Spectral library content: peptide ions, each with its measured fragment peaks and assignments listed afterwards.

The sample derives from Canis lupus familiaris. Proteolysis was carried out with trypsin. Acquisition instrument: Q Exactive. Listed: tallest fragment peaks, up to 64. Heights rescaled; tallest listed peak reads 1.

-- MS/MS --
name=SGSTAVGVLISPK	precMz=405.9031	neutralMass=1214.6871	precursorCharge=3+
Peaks
- 86.096 → 1.000 "immonium L/I"
- 88.039 → 0.050
- 101.071 → 0.057
- 102.055 → 0.055
- 104.053 → 0.083
- 110.071 → 0.393
- 117.066 → 0.040 "a2+"
- 120.080 → 0.708
- 129.102 → 0.526 "y1-H2O+"
- 130.065 → 0.102
- 130.086 → 0.163 "y1-NH3+"
- 136.075 → 0.183
- 140.143 → 0.052
- 143.118 → 0.050
- 147.112 → 0.350 "y1+"
- 149.044 → 0.055
- 156.076 → 0.249
- 157.096 → 0.055 "y3-H2O++"
- 157.133 → 0.081
- 159.091 → 0.180
- 166.061 → 0.043
- 167.055 → 0.057
- 169.085 → 0.190
- 170.060 → 0.047
- 171.076 → 0.049
- 171.149 → 0.120
- 175.085 → 0.043
- 175.118 → 0.181
- 185.165 → 0.044
- 187.144 → 0.087
- 199.180 → 0.097
- 223.063 → 0.430
- 225.042 → 0.123
- 225.061 → 0.063
- 230.128 → 0.063
- 231.113 → 0.086
- 234.122 → 0.070
- 242.113 → 0.051
- 244.165 → 0.330 "y2+"
- 255.144 → 0.055
- 257.160 → 0.058
- 258.122 → 0.056
- 258.145 → 0.065
- 281.052 → 0.042
- 282.050 → 0.057
- 299.060 → 0.339
- 301.058 → 0.130
- 331.197 → 0.253 "y3+"
- 357.212 → 0.045
- 368.156 → 0.076
- 371.209 → 0.059
- 386.165 → 0.097 "b5-H2O+"
- 396.724 → 0.047
- 404.177 → 0.091 "b5+"
- 422.239 → 0.060
- 444.279 → 0.123 "y4+"
- 451.222 → 0.041
- 532.269 → 0.045 "a7+"
- 535.316 → 0.054
- 542.252 → 0.062 "b7-H2O+"
- 548.282 → 0.083
- 557.362 → 0.188 "y5+"
- 560.267 → 0.053 "b7+"
- 713.454 → 0.060 "y7+"
Reliability: 0.99